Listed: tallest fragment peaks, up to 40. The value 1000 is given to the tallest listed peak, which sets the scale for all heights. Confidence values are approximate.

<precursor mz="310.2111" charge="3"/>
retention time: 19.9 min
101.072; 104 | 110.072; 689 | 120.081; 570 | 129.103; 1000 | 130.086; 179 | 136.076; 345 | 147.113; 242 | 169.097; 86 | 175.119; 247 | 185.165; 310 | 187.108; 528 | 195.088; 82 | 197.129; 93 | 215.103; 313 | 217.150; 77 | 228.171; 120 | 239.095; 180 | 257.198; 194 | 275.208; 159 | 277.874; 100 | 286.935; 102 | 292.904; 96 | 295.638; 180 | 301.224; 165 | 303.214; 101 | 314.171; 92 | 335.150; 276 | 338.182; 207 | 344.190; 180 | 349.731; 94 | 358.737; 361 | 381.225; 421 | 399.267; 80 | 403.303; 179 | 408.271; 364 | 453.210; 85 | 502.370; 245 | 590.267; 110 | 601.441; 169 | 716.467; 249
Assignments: 147.11: y1, 275.21: y2, 403.30: y3, 502.37: y4, 601.44: y5, 301.22: y5 2+, 716.47: y6, 358.74: y6 2+, 408.27: y7 2+, 129.10: y1-H2O, 130.09: y1-NH3, 257.20: y2-H2O, 349.73: y6-H2O 2+, 399.27: y7-H2O 2+, 185.17: a2, 314.17: internal-VDV
Sequences that fit:
  LVDVVKKK, probability 99%
Elemental formula: C43H81N11O11; Matched intensity: 44%; Bonds covered: 7 of 7; Protein match: DNA topoisomerase 2-alpha (TOP2A, P11388)

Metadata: Origin (species): Homo sapiens. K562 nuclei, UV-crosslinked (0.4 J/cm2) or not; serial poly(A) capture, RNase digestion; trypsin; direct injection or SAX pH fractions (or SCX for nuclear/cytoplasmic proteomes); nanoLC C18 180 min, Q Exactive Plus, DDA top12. Sample details: strain: K562; material: nuclear fraction; extract: total protein; method: nanoLC-MS/MS Q Exactive Plus, data-dependent. Proteins were proteolysed with trypsin. These are HCD spectra.